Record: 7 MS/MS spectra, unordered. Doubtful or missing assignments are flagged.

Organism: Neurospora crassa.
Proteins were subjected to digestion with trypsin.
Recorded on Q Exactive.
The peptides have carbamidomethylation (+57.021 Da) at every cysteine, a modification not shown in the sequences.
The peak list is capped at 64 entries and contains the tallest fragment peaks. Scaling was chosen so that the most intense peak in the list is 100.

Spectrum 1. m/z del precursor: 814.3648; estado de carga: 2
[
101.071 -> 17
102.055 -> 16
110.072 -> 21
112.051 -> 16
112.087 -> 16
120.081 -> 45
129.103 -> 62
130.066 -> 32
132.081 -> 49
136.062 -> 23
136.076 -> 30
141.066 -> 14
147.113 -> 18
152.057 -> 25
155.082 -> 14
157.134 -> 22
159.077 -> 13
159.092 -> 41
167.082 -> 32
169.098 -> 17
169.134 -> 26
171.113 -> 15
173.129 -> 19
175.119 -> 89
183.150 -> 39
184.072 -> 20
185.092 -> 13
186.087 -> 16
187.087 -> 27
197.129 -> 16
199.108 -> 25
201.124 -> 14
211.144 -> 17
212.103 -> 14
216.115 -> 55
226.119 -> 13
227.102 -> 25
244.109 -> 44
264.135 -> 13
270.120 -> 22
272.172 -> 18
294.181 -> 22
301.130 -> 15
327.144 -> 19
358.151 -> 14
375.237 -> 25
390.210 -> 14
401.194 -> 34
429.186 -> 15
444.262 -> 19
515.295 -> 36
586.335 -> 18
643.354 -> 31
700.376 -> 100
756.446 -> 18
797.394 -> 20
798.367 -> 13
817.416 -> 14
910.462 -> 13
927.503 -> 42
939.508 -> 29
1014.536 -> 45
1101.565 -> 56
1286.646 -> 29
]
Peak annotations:
175.119,y_1
375.237,y_3
244.109,b_2
301.130,b_3
358.151,b_4
429.186,b_5
444.262,y_4-H3PO4
515.295,y_5-H3PO4
586.335,y_6-H3PO4
643.354,y_7-H3PO4
700.376,y_8-H3PO4
927.503,y_10-H3PO4
1014.536,y_11-H3PO4
1101.565,y_12-H3PO4
1286.646,y_15-H3PO4
216.115,a_2
401.194,a_5
186.087,GGA internal
112.087,imm(R-NH3)
159.092,imm(W)
ID: GWGGASSLNGGAAS(ph)SLR
Estimated confidence: 0.90
Could also be: GWGGASSLNGGAASS(ph)LR, 0.10
Localization is not certain.

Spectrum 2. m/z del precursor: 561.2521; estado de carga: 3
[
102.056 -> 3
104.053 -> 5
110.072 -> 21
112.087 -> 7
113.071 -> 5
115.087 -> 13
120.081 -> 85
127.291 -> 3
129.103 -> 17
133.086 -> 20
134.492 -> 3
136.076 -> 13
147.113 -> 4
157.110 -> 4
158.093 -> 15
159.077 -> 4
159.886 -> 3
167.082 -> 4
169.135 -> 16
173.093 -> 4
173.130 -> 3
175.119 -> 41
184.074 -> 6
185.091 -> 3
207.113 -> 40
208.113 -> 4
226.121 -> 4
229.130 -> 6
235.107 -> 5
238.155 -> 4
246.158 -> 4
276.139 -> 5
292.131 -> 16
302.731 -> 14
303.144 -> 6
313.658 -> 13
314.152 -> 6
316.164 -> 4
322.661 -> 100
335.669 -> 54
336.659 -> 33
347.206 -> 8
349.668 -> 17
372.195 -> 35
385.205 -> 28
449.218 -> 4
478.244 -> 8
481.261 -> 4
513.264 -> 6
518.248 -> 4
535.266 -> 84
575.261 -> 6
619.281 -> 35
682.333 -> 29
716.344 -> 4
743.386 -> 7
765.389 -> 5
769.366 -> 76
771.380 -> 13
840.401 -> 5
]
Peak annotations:
175.119,y_1
246.158,y_2
347.206,y_3
478.244,y_4
535.266,y_5
682.333,y_6
769.366,y_7
449.218,b_3
157.110,y_1-H2O
158.093,y_1-NH3
229.130,y_2-NH3
303.144,b_2-NH3
619.281,b_5-H3PO4
716.344,b_6-H3PO4
173.093,TA internal
207.113,SF-CO internal
235.107,SF internal
292.131,SFG internal
102.056,imm(E)
104.053,imm(M)
112.087,imm(R-NH3)
120.081,imm(F)
136.076,imm(Y)
ID: YRETS(ph)PVSFGMTAR
Estimated confidence: 0.75
Could also be: YRET(ph)SPVSFGMTAR, 0.20
Localization is not certain.

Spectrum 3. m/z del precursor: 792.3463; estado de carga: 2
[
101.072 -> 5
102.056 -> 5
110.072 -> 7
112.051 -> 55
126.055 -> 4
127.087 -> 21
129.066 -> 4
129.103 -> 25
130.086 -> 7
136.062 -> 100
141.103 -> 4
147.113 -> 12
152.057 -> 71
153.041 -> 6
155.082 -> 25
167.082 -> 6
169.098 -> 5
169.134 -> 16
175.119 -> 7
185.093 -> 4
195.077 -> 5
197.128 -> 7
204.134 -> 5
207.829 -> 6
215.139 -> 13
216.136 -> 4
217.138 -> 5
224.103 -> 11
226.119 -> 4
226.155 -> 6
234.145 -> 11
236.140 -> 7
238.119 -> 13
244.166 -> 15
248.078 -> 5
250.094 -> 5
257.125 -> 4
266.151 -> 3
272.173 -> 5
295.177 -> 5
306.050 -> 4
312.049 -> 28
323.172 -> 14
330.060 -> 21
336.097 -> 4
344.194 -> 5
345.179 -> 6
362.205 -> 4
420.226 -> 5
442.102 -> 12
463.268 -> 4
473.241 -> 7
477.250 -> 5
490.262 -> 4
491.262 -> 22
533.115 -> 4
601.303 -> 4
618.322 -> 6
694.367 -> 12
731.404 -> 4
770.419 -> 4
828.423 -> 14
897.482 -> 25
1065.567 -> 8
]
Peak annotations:
147.113,y_1
234.145,y_2
362.205,y_3
490.262,y_4
618.322,y_5
731.404,y_6
155.082,b_2
129.103,y_1-H2O
130.086,y_1-NH3
216.136,y_2-H2O
344.194,y_3-H2O
345.179,y_3-NH3
473.241,y_4-NH3
897.482,y_8-H3PO4
1065.567,y_10-H3PO4
236.140,b_3-H2O
323.172,b_4-H3PO4
420.226,b_5-H3PO4
491.262,b_6-H3PO4
127.087,a_2
226.155,a_3
266.151,PAP internal
336.097,S(ph)PA internal
101.072,imm(Q)
ID: GPVS(ph)PAPS(ph)IQQQSK
Estimated confidence: 0.99
Could also be: none

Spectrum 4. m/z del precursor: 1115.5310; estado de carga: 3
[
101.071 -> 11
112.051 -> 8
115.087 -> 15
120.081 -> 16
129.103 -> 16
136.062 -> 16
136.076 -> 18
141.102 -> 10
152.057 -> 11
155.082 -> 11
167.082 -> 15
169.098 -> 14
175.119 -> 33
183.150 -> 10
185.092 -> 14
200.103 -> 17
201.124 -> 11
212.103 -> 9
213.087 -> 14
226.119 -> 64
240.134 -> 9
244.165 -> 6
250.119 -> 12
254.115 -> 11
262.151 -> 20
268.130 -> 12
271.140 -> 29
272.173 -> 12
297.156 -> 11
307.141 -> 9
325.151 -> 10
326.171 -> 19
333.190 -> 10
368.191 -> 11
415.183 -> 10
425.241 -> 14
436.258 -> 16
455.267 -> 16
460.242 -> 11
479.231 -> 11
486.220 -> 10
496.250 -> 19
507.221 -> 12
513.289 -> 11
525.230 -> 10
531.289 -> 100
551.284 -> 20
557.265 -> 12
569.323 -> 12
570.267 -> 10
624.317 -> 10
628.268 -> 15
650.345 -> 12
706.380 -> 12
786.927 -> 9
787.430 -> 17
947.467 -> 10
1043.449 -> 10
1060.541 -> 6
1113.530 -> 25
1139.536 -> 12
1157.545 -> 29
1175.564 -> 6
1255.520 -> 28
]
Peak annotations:
175.119,y_1
262.151,y_2
333.190,y_3
531.289,y_5
1043.449,y_9
1255.520,y_11
628.268,y_11^2
200.103,b_2
271.140,b_3
368.191,b_4
496.250,b_5
706.380,b_7
1157.545,y_11-H3PO4
254.115,b_3-NH3
479.231,b_5-NH3
101.071,a_1
226.119,AGP internal
240.134,AAP internal
297.156,APQ internal
326.171,PID internal
415.183,PSTE internal
425.241,PIDV internal
436.258,PQPI internal
486.220,PSTEA internal
551.284,PQPID internal
ID: QAAPQPIDVSITLAGPSTEAAAPDTETT(ph)PTASR
Estimated confidence: 0.60
Could also be: QAAPQPIDVSITLAGPSTEAAAPDTET(ph)TPTASR, 0.15; QAAPQPIDVSITLAGPSTEAAAPDT(ph)ETTPTASR, 0.10
Localization is not certain.

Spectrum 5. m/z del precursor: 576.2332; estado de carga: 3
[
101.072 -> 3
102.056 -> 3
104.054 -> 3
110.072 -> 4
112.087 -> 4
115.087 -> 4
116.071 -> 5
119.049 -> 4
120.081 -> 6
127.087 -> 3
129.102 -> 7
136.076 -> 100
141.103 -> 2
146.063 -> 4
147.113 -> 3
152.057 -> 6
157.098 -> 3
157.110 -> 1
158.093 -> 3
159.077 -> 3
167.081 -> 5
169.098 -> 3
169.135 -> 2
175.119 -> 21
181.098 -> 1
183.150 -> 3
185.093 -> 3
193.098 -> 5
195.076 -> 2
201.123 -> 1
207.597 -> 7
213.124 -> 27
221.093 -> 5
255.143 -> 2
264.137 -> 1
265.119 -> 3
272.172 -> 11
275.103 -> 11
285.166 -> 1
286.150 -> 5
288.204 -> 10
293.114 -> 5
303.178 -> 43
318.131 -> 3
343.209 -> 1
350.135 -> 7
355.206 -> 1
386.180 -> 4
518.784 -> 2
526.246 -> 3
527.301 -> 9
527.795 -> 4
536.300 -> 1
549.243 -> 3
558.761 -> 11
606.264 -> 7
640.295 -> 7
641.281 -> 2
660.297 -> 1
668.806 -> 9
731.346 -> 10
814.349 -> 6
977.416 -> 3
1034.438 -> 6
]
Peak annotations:
175.119,y_1
303.178,y_2
293.114,b_2
350.135,b_3
157.110,y_1-H2O
158.093,y_1-NH3
285.166,y_2-H2O
286.150,y_2-NH3
731.346,y_6-H3PO4
558.761,y_10-H3PO4^2
640.295,y_11-H3PO4^2
668.806,y_12-H3PO4^2
275.103,b_2-H2O
977.416,b_9-H2O
606.264,b_11-H3PO4^2
102.056,a_1
265.119,a_2
193.098,YG-CO internal
221.093,YG internal
386.180,GGRD internal
101.072,imm(Q)
112.087,imm(R-NH3)
120.081,imm(F)
136.076,imm(Y)
ID: (ac)-SYGYGGRDPS(ph)FDQR
Estimated confidence: 0.98
Could also be: none

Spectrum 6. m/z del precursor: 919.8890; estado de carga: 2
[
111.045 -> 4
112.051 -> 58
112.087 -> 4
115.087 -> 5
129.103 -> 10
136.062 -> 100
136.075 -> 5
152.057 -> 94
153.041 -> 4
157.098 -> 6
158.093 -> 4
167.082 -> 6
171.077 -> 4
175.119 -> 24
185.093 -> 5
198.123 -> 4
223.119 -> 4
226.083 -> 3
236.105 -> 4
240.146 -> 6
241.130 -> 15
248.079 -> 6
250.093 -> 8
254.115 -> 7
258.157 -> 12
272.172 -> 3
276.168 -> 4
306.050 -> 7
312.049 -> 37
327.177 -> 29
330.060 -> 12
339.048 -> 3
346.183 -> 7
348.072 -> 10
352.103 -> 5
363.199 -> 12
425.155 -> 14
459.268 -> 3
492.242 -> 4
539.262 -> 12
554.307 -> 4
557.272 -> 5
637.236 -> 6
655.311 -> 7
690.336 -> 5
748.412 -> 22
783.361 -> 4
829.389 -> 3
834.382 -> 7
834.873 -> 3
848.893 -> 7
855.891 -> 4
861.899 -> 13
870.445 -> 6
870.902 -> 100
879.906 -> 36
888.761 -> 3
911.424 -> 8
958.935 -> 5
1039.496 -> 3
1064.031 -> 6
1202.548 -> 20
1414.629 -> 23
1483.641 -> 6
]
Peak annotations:
175.119,y_1
276.168,y_2
363.199,y_3
492.242,y_4
655.311,y_5
783.361,y_6
911.424,y_7
1202.548,y_9
1414.629,y_11
258.157,b_2
425.155,b_3
637.236,b_5
158.093,y_1-NH3
1483.641,y_12-H3PO4
240.146,b_2-H2O
241.130,b_2-NH3
327.177,b_3-H3PO4
539.262,b_5-H3PO4
870.902,parent-H3PO4^2
112.087,imm(R-NH3)
136.075,imm(Y)
ID: TRS(ph)PDYQQQYESTR
Estimated confidence: 0.99
Could also be: none

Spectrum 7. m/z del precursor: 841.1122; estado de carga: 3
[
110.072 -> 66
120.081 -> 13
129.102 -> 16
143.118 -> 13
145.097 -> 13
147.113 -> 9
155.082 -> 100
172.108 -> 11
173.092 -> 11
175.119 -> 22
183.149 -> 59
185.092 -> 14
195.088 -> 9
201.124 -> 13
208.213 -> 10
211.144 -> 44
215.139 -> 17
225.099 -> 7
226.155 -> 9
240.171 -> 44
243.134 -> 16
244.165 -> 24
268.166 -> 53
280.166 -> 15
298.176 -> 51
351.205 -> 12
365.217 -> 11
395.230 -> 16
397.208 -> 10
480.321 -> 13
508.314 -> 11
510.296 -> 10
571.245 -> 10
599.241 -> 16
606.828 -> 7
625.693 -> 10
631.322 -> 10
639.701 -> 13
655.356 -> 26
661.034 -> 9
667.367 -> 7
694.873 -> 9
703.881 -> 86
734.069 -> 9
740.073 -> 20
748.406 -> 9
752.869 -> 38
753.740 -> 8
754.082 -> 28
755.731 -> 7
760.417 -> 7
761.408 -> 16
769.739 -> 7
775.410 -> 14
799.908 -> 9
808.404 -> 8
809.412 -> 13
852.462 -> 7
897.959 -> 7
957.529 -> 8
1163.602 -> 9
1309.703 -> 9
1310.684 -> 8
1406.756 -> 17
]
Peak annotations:
147.113,y_1
244.165,y_2
752.869,y_14^2
809.412,y_15^2
243.134,b_2
397.208,b_4
510.296,b_5
129.102,y_1-H2O
226.155,y_2-H2O
606.828,y_12-H3PO4^2
1309.703,y_13-H3PO4
655.356,y_13-H3PO4^2
1406.756,y_14-H3PO4
703.881,y_14-H3PO4^2
760.417,y_15-H3PO4^2
852.462,y_17-H3PO4^2
957.529,y_19-H3PO4^2
215.139,a_2
268.166,PGI internal
280.166,PIS-H2O internal
298.176,PIS internal
365.217,PGIP internal
395.230,PISP internal
508.314,PISPL internal
110.072,imm(H)
ID: LEPGIPISPLPPPVHS(ph)HASALSPK
Estimated confidence: 0.40
Could also be: LEPGIPISPLPPPVHSHASALS(ph)PK, 0.30; LEPGIPISPLPPPVHSHAS(ph)ALSPK, 0.20
Localization is not certain.